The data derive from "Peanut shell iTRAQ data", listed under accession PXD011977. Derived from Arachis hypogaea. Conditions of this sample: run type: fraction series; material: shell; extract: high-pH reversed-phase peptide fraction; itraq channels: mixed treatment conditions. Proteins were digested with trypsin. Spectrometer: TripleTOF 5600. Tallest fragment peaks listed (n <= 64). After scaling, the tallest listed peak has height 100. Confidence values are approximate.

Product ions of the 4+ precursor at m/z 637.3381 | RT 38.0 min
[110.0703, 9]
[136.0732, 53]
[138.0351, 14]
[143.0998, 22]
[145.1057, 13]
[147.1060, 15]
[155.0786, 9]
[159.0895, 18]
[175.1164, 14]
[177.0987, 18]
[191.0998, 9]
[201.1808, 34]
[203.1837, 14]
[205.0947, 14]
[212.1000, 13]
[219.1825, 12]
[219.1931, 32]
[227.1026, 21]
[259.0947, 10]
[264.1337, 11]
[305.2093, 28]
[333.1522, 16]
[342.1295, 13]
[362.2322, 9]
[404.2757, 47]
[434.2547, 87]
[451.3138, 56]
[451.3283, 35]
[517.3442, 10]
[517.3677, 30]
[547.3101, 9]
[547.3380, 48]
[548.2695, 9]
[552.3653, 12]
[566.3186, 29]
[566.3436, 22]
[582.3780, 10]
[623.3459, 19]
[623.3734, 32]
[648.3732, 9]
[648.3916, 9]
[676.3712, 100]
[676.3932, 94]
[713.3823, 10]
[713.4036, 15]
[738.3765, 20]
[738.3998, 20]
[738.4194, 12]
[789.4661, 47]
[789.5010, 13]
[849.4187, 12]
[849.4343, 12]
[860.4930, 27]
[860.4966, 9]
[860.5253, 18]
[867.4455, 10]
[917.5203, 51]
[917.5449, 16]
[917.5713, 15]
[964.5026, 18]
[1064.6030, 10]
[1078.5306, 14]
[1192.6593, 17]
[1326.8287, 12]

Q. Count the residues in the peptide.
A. The peptide has 18 residues.

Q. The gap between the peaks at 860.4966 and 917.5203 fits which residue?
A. The peaks are 57.0237 apart, matching glycine (G) with residue mass 57.0215.

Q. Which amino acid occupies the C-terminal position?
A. The residue is lysine (K).

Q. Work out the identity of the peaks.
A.
y1 +K(itraq8)	451.3138
y2 +D	566.3436
y3 +G	623.3734
y4 +D	738.3998
y5 +E	867.4455
y6 +P	964.5026
y8 +GG	1078.5306
b1 +(itraq8)-E	434.2547
b2 +L	547.3380
b3 +E	676.3712
b4 +L	789.4661
b5 +A	860.4966
b6 +G	917.5203
b7 +F	1064.6030
b8 +Q	1192.6593
y5-H2O	849.4187
a3	648.3916
PE internal	227.1026
PED internal	342.1295
imm. Y	136.0732

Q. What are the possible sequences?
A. (itraq8)-ELELAGFQYLGGPEDGDK(itraq8)
Estimated confidence: 99%

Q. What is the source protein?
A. phosphoglycolate phosphatase (Ahy_B04g073612, A0A444ZQV2), residues 183 to 200 (other genes whose proteins hold it: 1).